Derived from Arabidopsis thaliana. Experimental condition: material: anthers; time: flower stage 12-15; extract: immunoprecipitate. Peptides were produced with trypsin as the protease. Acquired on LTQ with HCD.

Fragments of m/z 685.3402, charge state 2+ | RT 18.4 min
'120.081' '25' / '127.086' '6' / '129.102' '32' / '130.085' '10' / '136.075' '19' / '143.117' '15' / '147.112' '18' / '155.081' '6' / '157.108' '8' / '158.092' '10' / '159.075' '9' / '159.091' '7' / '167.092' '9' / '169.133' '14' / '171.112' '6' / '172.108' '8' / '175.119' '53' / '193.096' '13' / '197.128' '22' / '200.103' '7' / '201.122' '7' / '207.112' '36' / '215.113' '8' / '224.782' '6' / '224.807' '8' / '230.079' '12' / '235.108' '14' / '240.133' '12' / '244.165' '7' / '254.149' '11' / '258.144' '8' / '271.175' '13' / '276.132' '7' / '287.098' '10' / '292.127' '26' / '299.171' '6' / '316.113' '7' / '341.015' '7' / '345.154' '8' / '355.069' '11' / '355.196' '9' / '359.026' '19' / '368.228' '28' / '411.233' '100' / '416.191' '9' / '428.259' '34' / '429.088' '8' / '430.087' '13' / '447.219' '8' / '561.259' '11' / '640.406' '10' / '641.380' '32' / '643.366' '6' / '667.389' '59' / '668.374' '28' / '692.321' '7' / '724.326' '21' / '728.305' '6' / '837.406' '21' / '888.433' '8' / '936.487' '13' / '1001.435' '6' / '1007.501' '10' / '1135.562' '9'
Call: SFGAAVIYNNE[Carbamidomethyl]K - 0.65
Observed mass: 1368.666 Da
Ion assignments:
147.11: y1
447.22: y3
561.26: y4
724.33: y5
837.41: y6
936.49: y7
1007.50: y8
1135.56: y10
235.11: b2
292.13: b3
129.10: y1-H2O
130.09: y1-NH3
345.15: b4-H2O
416.19: b5-H2O
207.11: a2
200.10: int. GAA
276.13: int. FGA
299.17: int. GAAV
120.08: immonium F
136.08: immonium Y